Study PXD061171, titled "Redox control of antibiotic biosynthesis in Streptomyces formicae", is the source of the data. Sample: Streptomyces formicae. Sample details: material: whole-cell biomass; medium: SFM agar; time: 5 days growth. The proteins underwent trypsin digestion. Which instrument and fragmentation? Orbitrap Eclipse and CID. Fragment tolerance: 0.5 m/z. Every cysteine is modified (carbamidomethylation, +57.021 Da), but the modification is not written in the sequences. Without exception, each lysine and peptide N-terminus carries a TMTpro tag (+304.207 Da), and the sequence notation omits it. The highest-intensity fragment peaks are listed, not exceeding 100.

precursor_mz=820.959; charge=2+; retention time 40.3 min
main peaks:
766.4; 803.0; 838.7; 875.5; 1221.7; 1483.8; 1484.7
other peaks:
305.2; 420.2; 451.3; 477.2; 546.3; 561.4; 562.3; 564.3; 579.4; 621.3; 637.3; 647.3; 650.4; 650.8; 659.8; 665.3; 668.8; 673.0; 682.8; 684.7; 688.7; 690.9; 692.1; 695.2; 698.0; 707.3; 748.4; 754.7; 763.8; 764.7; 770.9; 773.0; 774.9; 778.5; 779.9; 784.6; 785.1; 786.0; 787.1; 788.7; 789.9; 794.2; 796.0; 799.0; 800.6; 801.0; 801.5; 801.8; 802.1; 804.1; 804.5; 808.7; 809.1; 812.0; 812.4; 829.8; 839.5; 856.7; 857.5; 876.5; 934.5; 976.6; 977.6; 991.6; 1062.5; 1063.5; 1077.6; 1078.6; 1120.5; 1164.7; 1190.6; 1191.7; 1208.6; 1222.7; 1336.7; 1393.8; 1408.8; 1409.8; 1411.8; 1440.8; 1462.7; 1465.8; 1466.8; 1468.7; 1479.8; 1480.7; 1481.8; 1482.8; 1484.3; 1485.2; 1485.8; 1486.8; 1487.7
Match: DGSTTPAGAQK
Confidence in the match: 99%
Molecular formula: C57[13C]14H119N15[15N]4O24
Matched intensity: 39%
Protein: SD-repeat containing protein B domain-containing protein (KY5_0206c, A0A291Q152)
Residues: 566-576
Species: Streptomyces formicae
Ions assigned:
ion	m/z
b1	420.2
y1	451.3
b2	477.2
b3-H2O	546.3
y2-H2O	561.4
y2-NH3	562.3
b3	564.3
y2	579.4
b4-H2O	647.3
y3	650.4
b4	665.3
y4	707.3
b5-H2O	748.4
b5	766.4
y5	778.5
parent-H2O(2+)	812.0
y6	875.5
y6 iso1	876.5
b7	934.5
y7	976.6
y7 iso1	977.6
b8	991.6
b9	1062.5
b9 iso1	1063.5
y8	1077.6
y8 iso1	1078.6
y9	1164.7
b10	1190.6
b10 iso1	1191.7
y10	1221.7
y10 iso1	1222.7